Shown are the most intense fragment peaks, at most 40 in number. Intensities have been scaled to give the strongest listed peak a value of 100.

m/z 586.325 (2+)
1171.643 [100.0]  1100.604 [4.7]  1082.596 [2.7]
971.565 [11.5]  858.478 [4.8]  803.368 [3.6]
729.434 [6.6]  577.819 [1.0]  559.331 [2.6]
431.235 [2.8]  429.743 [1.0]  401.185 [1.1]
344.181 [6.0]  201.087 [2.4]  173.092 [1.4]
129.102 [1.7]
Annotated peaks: [(431.235, "y4"), (559.331, "y5"), (729.434, "y7"), (858.478, "y8"), (429.743, "y8²⁺"), (971.565, "y9"), (1100.604, "y10"), (201.087, "b2"), (1082.596, "b10"), (173.092, "a2"), (1171.643, "p")]
Likeliest peptide: AEIEGLKGQRA [secure]
Elemental formula: C49H86N16O17; Intensity explained: 91%; Backbone bonds with an ion: 7 of 10; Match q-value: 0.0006; Protein: Keratin, type II cytoskeletal 8 (KRT8, P05787); Location: 319-329; Precursor neutral mass: 1170.635 Da; Order taken from the database: G5-L6, G8-R10

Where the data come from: The sample was obtained from Homo sapiens. Sample conditions: strain: CAMA-1; material: cell line; health: breast adenocarcinoma (HR+); treatment: abemaciclib. No protease was added before measurement. Measured on LTQ FT.